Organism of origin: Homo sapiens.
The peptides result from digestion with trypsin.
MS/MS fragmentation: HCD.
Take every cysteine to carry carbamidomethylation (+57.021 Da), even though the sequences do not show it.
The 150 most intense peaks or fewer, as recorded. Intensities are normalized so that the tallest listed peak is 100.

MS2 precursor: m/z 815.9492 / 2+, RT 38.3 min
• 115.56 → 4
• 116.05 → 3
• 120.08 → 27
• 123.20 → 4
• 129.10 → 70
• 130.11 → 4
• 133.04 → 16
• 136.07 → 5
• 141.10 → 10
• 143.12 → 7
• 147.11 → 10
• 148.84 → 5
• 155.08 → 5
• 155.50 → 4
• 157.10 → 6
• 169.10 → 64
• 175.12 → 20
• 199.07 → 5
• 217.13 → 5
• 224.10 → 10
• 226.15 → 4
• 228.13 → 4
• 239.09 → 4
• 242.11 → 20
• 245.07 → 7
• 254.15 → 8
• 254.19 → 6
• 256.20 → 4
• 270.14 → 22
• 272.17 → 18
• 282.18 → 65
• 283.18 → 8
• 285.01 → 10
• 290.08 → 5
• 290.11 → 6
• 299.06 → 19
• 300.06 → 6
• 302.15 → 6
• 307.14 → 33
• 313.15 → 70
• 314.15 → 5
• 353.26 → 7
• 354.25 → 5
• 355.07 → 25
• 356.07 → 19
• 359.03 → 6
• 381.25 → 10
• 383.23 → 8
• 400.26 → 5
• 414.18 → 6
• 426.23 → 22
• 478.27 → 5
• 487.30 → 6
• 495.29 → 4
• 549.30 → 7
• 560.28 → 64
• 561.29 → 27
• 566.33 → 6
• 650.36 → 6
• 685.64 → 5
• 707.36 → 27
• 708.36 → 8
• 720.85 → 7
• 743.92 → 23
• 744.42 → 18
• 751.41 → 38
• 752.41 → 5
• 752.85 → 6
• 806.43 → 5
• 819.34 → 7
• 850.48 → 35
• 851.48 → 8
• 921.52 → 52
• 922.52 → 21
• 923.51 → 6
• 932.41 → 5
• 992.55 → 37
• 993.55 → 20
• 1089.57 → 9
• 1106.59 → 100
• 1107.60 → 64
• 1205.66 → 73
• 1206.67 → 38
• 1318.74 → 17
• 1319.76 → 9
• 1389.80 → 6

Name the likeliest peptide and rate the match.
{"(carb)-TPALVNAAVTYSKPR": 0.99}

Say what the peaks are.
1106.59	y10
1205.66	y11
313.15	b3
282.18	int PAL
169.10	int PA
1107.60	y10 iso1
921.52	y8
751.41	y6
1206.67	y11 iso1
992.55	y9
850.48	y7
743.92	y14++
426.23	b4
922.52	y8 iso1
242.11	b2
993.55	y9 iso1
175.12	y1
744.42	y14++ iso1
272.17	y2
1318.74	y12
381.25	int PALV
224.10	b2-H2O
141.10	int PA-CO
1089.57	y10-NH3
283.18	int PAL iso1
851.48	y7 iso1
487.30	y4
650.36	y5
566.33	int PALVNA
400.26	y3
752.41	y6 iso1
314.15	b3 iso1
136.07	Imm-Y
495.29	int PALVN
226.15	int KP

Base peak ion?
Ion y10 is the peak at m/z 1106.59: the last 10 residues (NAAVTYSKPR), charge 1+.

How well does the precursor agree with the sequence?
We calculate m/z 815.9492, so the error is 0.0 ppm.

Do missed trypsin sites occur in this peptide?
No, none.